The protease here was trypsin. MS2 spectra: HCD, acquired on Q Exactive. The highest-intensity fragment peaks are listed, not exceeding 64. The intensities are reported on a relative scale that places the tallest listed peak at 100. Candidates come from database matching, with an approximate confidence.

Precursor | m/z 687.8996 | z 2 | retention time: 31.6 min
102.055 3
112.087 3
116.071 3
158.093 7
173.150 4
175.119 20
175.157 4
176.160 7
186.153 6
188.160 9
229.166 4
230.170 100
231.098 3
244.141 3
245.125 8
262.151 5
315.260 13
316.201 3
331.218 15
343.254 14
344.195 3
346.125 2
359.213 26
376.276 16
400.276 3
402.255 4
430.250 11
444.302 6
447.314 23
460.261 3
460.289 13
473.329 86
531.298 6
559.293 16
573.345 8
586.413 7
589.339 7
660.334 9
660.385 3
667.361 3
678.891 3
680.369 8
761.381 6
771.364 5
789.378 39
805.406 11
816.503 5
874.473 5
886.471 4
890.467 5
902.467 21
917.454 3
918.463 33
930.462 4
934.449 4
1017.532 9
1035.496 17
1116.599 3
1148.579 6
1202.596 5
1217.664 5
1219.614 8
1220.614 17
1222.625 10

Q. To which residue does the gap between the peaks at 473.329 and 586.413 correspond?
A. The spacing of 113.084 matches leucine or isoleucine (L/I), whose residue mass is 113.084.

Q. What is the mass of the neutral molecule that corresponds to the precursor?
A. 1373.785 Da, i.e. (m/z − 1.00728) × 2.

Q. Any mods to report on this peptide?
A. Yes, the following: a TMT 6/10/11-plex tag on the N-terminus and a TMT 6/10/11-plex tag on K8.

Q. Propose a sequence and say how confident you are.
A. (tmt)-EAETEIPK(tmt)
Match confidence: very strong

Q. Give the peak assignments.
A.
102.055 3 imm. E
112.087 3 n/a
116.071 3 n/a
158.093 7 n/a
173.150 4 n/a
175.119 20 n/a
175.157 4 n/a
176.160 7 n/a
186.153 6 n/a
188.160 9 n/a
229.166 4 n/a
230.170 100 cleaved tag
231.098 3 n/a
244.141 3 n/a
245.125 8 n/a
262.151 5 n/a
315.260 13 n/a
316.201 3 n/a
331.218 15 a1
343.254 14 n/a
344.195 3 n/a
346.125 2 n/a
359.213 26 b1
376.276 16 y1
400.276 3 n/a
402.255 4 a2
430.250 11 b2
444.302 6 n/a
447.314 23 n/a
460.261 3 n/a
460.289 13 n/a
473.329 86 y2
531.298 6 a3
559.293 16 b3
573.345 8 n/a
586.413 7 y3
589.339 7 n/a
660.334 9 b4
660.385 3 n/a
667.361 3 n/a
678.891 3 prec-18(2+)
680.369 8 n/a
761.381 6 n/a
771.364 5 n/a
789.378 39 b5
805.406 11 n/a
816.503 5 y5
874.473 5 a6
886.471 4 n/a
890.467 5 n/a
902.467 21 b6
917.454 3 n/a
918.463 33 n/a
930.462 4 n/a
934.449 4 n/a
1017.532 9 n/a
1035.496 17 n/a
1116.599 3 n/a
1148.579 6 n/a
1202.596 5 n/a
1217.664 5 n/a
1219.614 8 n/a
1220.614 17 n/a
1222.625 10 n/a

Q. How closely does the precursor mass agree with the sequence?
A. The calculated m/z comes out at 687.8977, for an error of +2.8 ppm.

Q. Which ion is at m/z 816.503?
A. The signal at m/z 816.503 is annotated y5: the last 5 residues (TEIPK), charge 1+.

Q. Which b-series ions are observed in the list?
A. b1, b2, b3, b4, b5 and b6.